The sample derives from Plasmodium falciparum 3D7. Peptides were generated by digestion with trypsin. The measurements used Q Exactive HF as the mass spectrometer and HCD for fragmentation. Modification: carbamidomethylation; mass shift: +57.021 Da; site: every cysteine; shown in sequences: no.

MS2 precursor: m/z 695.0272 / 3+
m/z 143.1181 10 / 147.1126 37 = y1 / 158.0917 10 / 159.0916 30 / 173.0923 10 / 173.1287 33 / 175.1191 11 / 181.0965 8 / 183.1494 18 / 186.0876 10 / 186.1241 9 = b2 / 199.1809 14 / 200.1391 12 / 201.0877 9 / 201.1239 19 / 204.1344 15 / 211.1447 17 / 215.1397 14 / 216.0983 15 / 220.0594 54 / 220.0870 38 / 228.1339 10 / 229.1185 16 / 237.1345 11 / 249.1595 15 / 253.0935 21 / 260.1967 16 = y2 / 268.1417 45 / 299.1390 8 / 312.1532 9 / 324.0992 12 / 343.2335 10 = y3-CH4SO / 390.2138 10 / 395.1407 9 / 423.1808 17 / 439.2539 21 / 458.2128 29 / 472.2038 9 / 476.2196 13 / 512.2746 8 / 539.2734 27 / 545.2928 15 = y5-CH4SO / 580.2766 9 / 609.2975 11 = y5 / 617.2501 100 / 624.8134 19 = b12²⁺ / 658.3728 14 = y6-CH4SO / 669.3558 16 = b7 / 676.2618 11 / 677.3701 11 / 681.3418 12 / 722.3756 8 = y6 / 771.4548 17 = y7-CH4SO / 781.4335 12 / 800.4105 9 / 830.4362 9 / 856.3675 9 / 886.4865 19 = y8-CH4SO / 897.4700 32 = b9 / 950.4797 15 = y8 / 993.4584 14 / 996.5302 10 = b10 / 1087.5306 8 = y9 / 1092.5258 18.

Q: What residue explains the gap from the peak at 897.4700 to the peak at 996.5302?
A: The match is valine (V): gap 99.0602, residue mass 99.0684.

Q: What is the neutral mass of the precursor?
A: A neutral mass of 2082.060 Da follows from (m/z − 1.00728) × 3.

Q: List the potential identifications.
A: KGSGEPLIDVHDLISDM(ox)IK
Reliability: 99%
Lower-ranked matches: nothing close

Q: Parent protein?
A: Circumsporozoite protein-related antigen (P04923), residues 41 to 59; it is shared, with other genes numbering 3.